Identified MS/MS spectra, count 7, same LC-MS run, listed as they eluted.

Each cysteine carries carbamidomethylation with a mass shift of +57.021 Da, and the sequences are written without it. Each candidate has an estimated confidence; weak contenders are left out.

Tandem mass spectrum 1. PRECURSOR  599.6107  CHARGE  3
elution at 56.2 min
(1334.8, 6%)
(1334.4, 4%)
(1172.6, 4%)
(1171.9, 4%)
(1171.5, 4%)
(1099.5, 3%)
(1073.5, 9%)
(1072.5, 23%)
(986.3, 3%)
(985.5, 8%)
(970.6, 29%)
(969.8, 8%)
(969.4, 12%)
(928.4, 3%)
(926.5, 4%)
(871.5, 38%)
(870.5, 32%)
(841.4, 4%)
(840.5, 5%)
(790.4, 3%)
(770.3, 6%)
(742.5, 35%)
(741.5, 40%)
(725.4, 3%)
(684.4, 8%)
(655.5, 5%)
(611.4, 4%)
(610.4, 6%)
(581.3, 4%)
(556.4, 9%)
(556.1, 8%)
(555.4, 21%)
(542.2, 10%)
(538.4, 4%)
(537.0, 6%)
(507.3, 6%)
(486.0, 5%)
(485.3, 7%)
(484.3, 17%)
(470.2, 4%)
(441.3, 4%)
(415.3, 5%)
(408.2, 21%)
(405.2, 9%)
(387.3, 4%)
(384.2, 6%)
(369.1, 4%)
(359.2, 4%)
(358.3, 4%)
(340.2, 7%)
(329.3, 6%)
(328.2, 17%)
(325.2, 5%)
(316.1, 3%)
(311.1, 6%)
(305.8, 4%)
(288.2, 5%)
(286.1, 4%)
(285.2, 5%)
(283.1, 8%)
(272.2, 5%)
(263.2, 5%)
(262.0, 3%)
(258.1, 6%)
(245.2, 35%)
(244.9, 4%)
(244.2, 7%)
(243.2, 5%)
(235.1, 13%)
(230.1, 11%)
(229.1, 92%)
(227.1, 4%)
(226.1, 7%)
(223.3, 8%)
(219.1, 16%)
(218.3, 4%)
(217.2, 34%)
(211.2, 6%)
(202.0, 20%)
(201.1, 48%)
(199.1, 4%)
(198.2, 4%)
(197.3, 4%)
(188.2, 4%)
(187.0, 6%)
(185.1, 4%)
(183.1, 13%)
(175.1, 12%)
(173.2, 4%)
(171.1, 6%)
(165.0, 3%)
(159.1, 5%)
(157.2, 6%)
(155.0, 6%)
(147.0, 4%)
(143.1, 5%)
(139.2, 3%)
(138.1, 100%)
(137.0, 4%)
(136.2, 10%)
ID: AM(ox)PFYVSGSADLHGSNK
Est. probability: 99%
Lower-ranked matches: none
Theoretical neutral mass: 1795.8199 Da
Mass error: -5.4 ppm
Intensity explained: 23%
Organism: Prymnesium parvum
Precursor neutral mass: 1795.810 Da
Order not fixed by the main ion series: A1-M2, S9-A10, G14-N16
Identified fragments:
ion	m/z
y1	147.0
y4	405.2
y5	542.2
y6	655.5
y6++	328.2
y7	770.3
y9	928.4
y10	985.5
y11	1072.5
y11++	537.0
y12	1171.5
y13	1334.8
y14++	741.5
b2	219.1
b3	316.1
y10-H2O++	484.3
b2-H2O	201.1
a3	288.2
Y immonium	136.2
y11 isotope	1073.5

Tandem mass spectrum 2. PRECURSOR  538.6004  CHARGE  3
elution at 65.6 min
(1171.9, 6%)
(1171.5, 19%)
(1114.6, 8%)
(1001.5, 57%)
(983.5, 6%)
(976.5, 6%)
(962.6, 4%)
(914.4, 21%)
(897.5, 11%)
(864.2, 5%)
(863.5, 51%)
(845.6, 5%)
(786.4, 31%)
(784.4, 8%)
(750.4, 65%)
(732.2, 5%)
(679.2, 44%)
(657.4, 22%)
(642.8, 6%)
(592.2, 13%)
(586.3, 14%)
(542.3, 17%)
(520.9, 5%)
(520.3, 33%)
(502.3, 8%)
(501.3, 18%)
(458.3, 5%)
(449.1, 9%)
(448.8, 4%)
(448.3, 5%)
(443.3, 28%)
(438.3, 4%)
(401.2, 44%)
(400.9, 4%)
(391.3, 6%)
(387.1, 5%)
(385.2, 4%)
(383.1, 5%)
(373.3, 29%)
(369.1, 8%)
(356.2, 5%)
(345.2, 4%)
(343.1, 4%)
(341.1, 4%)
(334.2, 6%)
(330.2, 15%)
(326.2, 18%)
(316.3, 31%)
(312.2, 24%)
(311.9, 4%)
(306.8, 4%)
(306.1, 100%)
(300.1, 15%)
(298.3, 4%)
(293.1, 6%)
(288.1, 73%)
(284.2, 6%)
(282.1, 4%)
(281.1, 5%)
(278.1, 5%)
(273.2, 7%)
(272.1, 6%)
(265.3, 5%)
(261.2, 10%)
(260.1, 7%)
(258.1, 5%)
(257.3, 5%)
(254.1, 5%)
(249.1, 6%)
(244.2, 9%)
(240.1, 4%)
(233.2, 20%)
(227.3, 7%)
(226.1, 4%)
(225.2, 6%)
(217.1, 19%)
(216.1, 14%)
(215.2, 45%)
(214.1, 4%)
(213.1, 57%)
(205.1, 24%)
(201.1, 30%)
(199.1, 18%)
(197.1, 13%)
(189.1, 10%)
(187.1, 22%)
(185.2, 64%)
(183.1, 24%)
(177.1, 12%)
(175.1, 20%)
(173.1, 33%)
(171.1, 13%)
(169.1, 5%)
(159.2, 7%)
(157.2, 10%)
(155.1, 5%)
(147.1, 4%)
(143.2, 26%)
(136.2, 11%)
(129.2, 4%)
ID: LSEIGLSQEDVHMR
Est. probability: 99%
Lower-ranked matches: none
Theoretical neutral mass: 1612.7879 Da
Mass error: -5.3 ppm
Intensity explained: 36%
Organism: Prymnesium parvum
Precursor neutral mass: 1612.779 Da
Order not fixed by the main ion series: L1-S2, I4-G5, V11-H12
Identified fragments:
ion	m/z
y1	175.1
y2	306.1
y4	542.3
y5	657.4
y6	786.4
y7	914.4
y8	1001.5
y8++	501.3
y9	1114.6
y11++	642.8
b2	201.1
b3	330.2
y1-H2O	157.2
y2-H2O	288.1
b2-H2O	183.1
b3-H2O	312.2
a2	173.1
y3 or b4	443.3
y10++ or b11++	586.3
y10 or b11	1171.5

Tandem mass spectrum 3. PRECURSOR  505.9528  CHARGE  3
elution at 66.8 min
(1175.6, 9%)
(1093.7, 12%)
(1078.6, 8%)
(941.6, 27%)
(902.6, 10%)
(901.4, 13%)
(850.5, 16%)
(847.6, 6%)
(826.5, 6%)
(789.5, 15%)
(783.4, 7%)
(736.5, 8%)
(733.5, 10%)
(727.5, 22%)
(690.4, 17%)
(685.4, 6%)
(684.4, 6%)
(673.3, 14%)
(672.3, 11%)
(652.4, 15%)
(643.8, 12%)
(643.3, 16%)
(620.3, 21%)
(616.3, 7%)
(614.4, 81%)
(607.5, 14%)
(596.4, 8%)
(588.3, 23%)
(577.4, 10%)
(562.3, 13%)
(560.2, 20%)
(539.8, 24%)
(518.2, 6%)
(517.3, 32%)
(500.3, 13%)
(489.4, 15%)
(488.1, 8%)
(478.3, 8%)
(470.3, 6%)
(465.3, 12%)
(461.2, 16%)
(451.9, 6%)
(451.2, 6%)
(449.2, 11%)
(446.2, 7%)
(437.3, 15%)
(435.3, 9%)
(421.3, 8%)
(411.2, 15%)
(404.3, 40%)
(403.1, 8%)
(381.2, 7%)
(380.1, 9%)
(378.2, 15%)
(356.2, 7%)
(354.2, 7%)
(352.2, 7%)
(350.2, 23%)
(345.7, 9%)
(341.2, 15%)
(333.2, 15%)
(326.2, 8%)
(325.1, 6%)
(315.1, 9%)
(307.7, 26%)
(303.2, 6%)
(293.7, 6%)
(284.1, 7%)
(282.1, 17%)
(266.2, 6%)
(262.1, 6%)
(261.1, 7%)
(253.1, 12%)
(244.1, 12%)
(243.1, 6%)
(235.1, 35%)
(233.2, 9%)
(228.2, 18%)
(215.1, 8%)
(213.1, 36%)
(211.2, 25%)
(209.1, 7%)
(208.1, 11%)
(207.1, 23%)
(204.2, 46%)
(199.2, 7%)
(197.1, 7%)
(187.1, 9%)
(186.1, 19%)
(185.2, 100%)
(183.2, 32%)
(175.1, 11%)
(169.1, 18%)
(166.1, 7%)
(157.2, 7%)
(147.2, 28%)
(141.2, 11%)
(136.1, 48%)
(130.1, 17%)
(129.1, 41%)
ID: IVQPHDVLPIAEGK
Est. probability: 99%
Lower-ranked matches: none
Theoretical neutral mass: 1514.8457 Da
Mass error: -6.0 ppm
Intensity explained: 43%
Organism: Prymnesium parvum
Precursor neutral mass: 1514.837 Da
Order not fixed by the main ion series: I1-V2
Identified fragments:
ion	m/z
y1	147.2
y2	204.2
y3	333.2
y4	404.3
y5	517.3
y6	614.4
y6++	307.7
y7	727.5
y8	826.5
y9	941.6
y10	1078.6
y10++	539.8
y11++	588.3
y12++	652.4
b2	213.1
b3	341.2
b6	690.4
b6++	345.7
b7	789.5
b8++	451.9
b13++	685.4
y1-H2O	129.1
y6-H2O	596.4
b6-NH3	673.3
a2	185.2
y5 isotope	518.2

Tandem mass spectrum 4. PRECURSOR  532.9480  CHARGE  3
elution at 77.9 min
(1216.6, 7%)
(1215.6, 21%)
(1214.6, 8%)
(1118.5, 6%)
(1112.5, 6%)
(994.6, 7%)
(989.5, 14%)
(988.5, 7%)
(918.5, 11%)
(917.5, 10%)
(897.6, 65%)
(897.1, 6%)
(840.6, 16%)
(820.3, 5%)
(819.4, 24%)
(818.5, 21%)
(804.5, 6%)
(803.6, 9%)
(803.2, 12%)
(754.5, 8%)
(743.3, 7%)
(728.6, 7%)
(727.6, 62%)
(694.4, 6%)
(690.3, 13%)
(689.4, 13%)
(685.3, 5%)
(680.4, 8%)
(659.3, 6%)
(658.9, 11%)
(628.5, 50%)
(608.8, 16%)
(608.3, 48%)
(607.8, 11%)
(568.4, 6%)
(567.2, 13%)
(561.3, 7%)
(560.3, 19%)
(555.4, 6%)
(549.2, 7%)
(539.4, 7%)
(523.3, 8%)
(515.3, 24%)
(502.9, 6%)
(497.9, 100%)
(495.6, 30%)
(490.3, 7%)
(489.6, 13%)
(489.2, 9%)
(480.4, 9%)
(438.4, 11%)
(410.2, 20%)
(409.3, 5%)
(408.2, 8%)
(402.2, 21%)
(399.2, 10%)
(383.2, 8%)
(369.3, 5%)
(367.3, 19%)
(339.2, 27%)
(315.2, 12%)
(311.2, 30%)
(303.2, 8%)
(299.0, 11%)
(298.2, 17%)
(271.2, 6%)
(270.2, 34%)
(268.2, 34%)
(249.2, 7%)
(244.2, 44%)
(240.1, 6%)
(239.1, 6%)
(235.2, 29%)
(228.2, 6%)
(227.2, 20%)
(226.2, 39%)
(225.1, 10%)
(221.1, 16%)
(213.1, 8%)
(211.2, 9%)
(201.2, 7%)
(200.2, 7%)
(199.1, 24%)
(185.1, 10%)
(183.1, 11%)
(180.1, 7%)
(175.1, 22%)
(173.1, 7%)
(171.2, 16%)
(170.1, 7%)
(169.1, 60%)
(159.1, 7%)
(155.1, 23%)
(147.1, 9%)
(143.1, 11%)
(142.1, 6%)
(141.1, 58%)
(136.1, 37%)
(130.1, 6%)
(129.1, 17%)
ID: IPATPEAVEEAWKR
Est. probability: 90%
Lower-ranked matches: none
Theoretical neutral mass: 1595.8308 Da
Mass error: -5.4 ppm
Intensity explained: 15%
Organism: Prymnesium parvum
Precursor neutral mass: 1595.822 Da
Order not fixed by the main ion series: A3-T4
Identified fragments:
ion	m/z
y1	175.1
y2	303.2
y3	489.2
y4	560.3
y5	689.4
y6	818.5
y7	917.5
y8	988.5
y10	1214.6
y10++	608.3
y13+++	495.6
b2	211.2
b4	383.2
b5	480.4
b7	680.4
a2	183.1
W immonium	159.1
y4 isotope	561.3

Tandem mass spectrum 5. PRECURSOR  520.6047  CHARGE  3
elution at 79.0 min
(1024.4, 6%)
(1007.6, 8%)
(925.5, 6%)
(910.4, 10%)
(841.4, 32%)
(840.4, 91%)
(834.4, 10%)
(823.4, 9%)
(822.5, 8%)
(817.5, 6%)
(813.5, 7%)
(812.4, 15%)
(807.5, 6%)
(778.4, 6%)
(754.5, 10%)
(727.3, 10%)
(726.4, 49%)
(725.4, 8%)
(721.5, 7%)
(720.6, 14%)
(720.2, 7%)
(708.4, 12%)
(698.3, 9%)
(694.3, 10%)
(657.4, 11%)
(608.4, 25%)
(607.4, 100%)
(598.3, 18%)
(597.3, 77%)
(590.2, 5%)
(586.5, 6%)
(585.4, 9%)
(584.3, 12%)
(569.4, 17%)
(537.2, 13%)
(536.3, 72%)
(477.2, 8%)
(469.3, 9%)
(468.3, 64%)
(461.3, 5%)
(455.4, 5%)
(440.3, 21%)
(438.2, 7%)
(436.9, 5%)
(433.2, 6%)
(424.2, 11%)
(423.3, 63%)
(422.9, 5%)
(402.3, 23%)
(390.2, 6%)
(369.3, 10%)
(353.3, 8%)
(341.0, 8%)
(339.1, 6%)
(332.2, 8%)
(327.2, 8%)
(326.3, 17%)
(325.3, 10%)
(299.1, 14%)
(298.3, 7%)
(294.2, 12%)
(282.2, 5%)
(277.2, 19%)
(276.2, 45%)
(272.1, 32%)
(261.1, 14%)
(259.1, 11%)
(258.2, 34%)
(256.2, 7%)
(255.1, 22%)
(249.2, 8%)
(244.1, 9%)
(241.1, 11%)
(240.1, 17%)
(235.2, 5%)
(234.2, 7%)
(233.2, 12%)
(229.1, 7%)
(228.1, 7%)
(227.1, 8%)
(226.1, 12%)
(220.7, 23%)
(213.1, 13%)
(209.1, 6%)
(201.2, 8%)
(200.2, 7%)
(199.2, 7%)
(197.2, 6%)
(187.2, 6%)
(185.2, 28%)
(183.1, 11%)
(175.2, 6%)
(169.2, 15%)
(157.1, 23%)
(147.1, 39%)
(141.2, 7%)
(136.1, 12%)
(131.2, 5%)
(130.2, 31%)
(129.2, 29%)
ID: DRPVEENLALFEK
Est. probability: 99%
Lower-ranked matches: none
Theoretical neutral mass: 1558.7991 Da
Mass error: -4.4 ppm
Intensity explained: 59%
Organism: Prymnesium parvum
Precursor neutral mass: 1558.792 Da
Order not fixed by the main ion series: D1-R2
Identified fragments:
ion	m/z
y1	147.1
y2	276.2
y3	423.3
y4	536.3
y5	607.4
y6	720.6
y7	834.4
b2	272.1
b3	369.3
b3++	185.2
b4	468.3
b5	597.3
b5++	299.1
b6	726.4
b7	840.4
b8++	477.2
b9	1024.4
b10++	569.4
y2-H2O	258.2
y7-NH3	817.5
b2-NH3	255.1
b6-H2O	708.4
a2	244.1
a4	440.3
y3 isotope	424.2
b4 isotope	469.3
y4 isotope	537.2
b5 isotope	598.3
y5 isotope	608.4
y6 isotope	721.5
b6 isotope	727.3
b7 isotope	841.4

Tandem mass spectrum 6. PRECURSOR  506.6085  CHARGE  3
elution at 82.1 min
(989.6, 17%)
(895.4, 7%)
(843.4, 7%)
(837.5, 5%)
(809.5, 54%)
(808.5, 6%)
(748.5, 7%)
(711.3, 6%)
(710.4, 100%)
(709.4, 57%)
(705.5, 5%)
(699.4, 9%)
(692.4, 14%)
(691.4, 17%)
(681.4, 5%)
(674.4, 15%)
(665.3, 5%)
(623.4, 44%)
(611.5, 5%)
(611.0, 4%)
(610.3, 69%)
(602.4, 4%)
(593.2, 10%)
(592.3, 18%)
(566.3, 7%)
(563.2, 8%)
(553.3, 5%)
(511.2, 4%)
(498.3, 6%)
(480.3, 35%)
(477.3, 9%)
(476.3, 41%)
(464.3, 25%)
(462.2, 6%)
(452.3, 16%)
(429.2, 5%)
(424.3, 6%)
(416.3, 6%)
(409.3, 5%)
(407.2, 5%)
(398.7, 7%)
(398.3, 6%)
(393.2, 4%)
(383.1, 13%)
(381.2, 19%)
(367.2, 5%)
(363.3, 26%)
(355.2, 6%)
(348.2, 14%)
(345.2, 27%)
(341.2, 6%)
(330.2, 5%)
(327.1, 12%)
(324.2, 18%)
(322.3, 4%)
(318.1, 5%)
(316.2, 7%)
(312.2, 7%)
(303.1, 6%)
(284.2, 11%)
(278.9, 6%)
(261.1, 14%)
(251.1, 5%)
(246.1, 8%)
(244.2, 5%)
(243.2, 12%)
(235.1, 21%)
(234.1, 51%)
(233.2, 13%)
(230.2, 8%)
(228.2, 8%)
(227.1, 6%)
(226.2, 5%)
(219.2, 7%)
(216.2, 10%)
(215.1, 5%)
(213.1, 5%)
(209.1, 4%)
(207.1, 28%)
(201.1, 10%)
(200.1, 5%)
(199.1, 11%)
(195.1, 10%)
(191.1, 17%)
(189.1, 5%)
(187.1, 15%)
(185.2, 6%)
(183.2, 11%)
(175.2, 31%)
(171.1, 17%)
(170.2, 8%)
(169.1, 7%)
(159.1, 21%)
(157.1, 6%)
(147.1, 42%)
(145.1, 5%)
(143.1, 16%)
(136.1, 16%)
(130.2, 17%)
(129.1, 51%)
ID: KTPPEGVVSFLESK
Est. probability: 99%
Lower-ranked matches: none
Theoretical neutral mass: 1516.8137 Da
Mass error: -6.6 ppm
Intensity explained: 45%
Organism: Prymnesium parvum
Precursor neutral mass: 1516.804 Da
Order not fixed by the main ion series: K1-T2
Identified fragments:
ion	m/z
y1	147.1
y2	234.1
y3	363.3
y4	476.3
y5	623.4
y6	710.4
y7	809.5
b2	230.2
b3	327.1
b4	424.3
b5	553.3
b6	610.3
b7	709.4
b8	808.5
y1-H2O	129.1
y2-H2O	216.2
y3-H2O	345.2
b4-NH3	407.2
b6-H2O	592.3
y4 isotope	477.3
y6 isotope	711.3

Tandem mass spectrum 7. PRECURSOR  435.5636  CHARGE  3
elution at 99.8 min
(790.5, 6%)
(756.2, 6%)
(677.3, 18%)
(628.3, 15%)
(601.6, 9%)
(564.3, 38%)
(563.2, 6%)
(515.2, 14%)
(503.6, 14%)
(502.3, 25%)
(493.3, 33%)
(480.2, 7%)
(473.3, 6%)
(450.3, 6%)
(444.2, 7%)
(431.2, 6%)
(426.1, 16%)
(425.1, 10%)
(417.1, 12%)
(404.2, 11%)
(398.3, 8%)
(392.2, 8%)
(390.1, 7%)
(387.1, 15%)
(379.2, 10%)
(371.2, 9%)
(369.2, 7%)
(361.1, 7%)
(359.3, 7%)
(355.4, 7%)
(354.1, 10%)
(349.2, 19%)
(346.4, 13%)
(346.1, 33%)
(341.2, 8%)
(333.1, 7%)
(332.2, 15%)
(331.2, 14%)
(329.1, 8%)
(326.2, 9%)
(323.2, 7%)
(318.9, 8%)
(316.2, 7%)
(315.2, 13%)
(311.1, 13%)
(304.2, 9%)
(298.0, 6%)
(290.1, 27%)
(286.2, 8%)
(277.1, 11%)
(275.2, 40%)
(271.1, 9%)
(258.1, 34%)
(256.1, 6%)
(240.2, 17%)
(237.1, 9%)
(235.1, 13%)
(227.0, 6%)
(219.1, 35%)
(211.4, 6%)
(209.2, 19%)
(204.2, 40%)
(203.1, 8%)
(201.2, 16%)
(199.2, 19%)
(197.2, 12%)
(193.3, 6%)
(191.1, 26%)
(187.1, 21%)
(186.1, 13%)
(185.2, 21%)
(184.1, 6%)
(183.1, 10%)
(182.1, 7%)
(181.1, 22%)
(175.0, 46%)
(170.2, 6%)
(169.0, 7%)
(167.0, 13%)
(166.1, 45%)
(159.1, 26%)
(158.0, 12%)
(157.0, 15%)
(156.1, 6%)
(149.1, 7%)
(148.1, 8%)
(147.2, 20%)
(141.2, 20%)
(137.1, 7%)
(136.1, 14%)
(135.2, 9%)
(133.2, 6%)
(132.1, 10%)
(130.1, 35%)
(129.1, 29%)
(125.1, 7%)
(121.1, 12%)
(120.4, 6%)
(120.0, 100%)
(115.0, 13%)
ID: ADAEQLLAFAAGK
Est. probability: 99%
Lower-ranked matches: none
Theoretical neutral mass: 1303.6772 Da
Mass error: -6.3 ppm
Intensity explained: 32%
Organism: Prymnesium parvum
Precursor neutral mass: 1303.669 Da
Order not fixed by the main ion series: A1-D2
Identified fragments:
ion	m/z
y1	147.2
y2	204.2
y3	275.2
y4	346.1
y5	493.3
y6	564.3
y7	677.3
y8	790.5
b2	187.1
b3	258.1
b4	387.1
b5	515.2
b6	628.3
b7++	371.2
b9++	480.2
y4-NH3	329.1
b2-H2O	169.0
a2	159.1
F immonium	120.0

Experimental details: Sample from Prymnesium parvum. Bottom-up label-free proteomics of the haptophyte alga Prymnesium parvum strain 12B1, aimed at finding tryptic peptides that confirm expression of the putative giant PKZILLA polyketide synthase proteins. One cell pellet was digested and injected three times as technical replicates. Experimental condition: strain: 12B1; material: lyophilized cell pellet; extract: tryptic peptides (urea/SDS lysate). The proteins were cleaved with trypsin. Instrument: Orbitrap Fusion; fragmentation: HCD. The fragment scans are low resolution (about ±0.5 m/z).